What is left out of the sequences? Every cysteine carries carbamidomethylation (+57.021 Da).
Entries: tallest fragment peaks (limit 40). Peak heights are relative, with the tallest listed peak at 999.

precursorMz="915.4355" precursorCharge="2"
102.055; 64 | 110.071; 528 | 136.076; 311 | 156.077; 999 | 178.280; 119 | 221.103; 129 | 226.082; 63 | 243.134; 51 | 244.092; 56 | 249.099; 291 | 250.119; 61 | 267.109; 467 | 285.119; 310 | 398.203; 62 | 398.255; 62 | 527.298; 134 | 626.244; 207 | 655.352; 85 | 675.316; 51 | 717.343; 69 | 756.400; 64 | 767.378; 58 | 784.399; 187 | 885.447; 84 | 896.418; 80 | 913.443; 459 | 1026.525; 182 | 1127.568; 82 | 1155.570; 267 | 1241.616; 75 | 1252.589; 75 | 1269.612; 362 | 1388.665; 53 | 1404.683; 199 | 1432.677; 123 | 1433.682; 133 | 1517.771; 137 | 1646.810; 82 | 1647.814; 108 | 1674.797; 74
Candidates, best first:
- RLQEQEELENYIEH: high, 99%
Formula: C78H120N22O29; Error: -1.5 ppm; Share of listed intensity explained: 85%; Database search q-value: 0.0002; Protein match: Neurosecretory protein VGF (VGF, O15240); Position in protein: 596-609; Organism: Homo sapiens; Neutral mass: 1828.856 Da; Specificity: one end was not made by the enzyme
Assignments: [(156.077, "y1"), (285.119, "y2"), (398.203, "y3"), (675.316, "y5"), (398.255, "b3"), (527.298, "b4"), (655.352, "b5"), (784.399, "b6"), (913.443, "b7"), (1026.525, "b8"), (1155.570, "b9"), (1269.612, "b10"), (1432.677, "b11"), (1674.797, "b13"), (267.109, "y2-H2O"), (767.378, "b6-NH3"), (896.418, "b7-NH3"), (1252.589, "b10-NH3"), (756.400, "a6"), (885.447, "a7"), (1127.568, "a9"), (1241.616, "a10"), (1404.683, "a11"), (1646.810, "a13"), (226.082, "int EN-H2O"), (243.134, "int EL"), (244.092, "int EN"), (102.055, "Imm-E"), (110.071, "Imm-H"), (136.076, "Imm-Y"), (1433.682, "b11 isotope"), (1647.814, "a13 isotope")]

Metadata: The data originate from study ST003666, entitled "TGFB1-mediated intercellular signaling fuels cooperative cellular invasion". The biological material was derived from Homo sapiens. Sample details: material: conditioned medium; strain: leader subpopulation. The proteins were cleaved with trypsin. Instrument and fragmentation method: Thermo Orbitrap Fusion Lumos Tribrid, HCD.